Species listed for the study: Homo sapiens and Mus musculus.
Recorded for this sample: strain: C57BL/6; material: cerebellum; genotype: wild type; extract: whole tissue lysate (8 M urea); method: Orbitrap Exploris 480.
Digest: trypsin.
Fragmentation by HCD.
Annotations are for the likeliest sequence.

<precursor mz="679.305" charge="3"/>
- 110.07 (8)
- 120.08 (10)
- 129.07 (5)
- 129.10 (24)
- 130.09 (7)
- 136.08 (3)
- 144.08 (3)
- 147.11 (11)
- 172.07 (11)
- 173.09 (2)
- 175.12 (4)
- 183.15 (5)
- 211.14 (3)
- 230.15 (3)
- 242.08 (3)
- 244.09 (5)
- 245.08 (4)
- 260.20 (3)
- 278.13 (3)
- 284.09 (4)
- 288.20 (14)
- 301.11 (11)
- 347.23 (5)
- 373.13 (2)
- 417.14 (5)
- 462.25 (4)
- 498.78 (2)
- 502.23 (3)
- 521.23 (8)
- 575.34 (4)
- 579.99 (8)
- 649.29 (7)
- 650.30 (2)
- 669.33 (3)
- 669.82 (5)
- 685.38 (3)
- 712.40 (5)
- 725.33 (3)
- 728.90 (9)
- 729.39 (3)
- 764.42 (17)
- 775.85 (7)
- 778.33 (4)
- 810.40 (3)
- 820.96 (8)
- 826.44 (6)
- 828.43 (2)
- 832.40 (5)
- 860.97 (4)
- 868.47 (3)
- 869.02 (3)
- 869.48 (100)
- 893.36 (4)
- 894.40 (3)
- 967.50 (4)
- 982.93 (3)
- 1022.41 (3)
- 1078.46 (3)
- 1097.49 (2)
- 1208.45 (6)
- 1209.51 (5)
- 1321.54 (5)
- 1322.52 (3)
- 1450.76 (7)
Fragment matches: y1 = 175.12; y2 = 278.13; y4 = 521.23; y5 = 649.29; y6 = 778.33; y7 = 893.36; y8 = 1022.41; y10 = 1208.45; y11 = 1321.54; y12(2+) = 725.33; y13(2+) = 775.85; y14(2+) = 832.40; y17(2+) = 982.93; b2 = 129.07; b3 = 244.09; b4 = 373.13; b8 = 828.43
Putative peptide: AGDELTKLGEEDEQGWCR (confidence 99%)
Chemical formula: C84H130N24O33S; Calculated monoisotopic mass: 2034.8953 Da; Matched intensity: 17%; Bond coverage: 15 of 17; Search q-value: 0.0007; Measured neutral mass: 2034.893 Da